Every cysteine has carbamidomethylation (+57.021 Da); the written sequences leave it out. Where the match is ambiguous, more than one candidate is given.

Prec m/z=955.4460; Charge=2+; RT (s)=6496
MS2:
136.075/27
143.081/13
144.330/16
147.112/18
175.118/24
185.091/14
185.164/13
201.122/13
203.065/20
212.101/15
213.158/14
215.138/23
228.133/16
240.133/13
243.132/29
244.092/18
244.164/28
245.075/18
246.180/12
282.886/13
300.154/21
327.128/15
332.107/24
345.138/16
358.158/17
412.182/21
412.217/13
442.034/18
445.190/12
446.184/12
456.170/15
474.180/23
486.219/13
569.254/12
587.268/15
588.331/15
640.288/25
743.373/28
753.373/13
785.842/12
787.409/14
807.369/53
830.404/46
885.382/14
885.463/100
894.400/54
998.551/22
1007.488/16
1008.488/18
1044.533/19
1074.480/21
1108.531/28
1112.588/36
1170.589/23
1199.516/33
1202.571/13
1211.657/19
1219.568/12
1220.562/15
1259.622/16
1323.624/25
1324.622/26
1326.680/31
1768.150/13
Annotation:
* 147.112 = y(1)
* 807.369 = y(7)
* 894.400 = y(8)
* 1007.488 = y(9)
* 1108.531 = y(10)
* 1323.624 = y(12)
* 143.081 = b(2)
* 345.138 = b(4)
* 474.180 = b(5)
* 587.268 = b(6)
* 201.122 = y(2)-NH3
* 743.373 = y(7)-CH4SO
* 830.404 = y(8)-CH4SO
* 1044.533 = y(10)-CH4SO
* 1219.568 = y(11)-NH3
* 1259.622 = y(12)-CH4SO
* 212.101 = b(3)-H2O
* 327.128 = b(4)-H2O
* 456.170 = b(5)-H2O
* 569.254 = b(6)-H2O
* 885.382 = b(9)-H2O
* 446.184 = a(5)
* 332.107 = SDE internal
* 358.158 = DEL internal
* 445.190 = SDEL internal
* 1008.488 = y(9) 13C
* 1220.562 = y(11)-NH3 13C
* 1324.622 = y(12) 13C
Suggested sequence: AASDELSQTISPMVM(+15.99)DAK
P(correct): 0.60
Lower-ranked matches: AASDELSQTISPM(+15.99)VMDAK (prob. 0.35)
The doubt is over which residue is modified.
From protein: Vinculin (VCL, A0A671YIS2)
Precursor neutral mass: 1908.877 Da
Likely interfering peptide: LEGADVDVNLPEANIDVK, charge 2, m/z 955.99; its peaks: b(2) 243.132, y(2) 246.180, b(3) 300.154, b(5) 486.219, y(5) 588.331, y(8) 885.463, y(9) 998.551, y(10) 1112.588, y(11) 1211.657, y(12) 1326.680

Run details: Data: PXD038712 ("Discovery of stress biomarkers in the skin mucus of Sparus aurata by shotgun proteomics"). Taxon: Sparus aurata. Protease for the digest: trypsin. Tandem mass spectra were obtained on Q Exactive.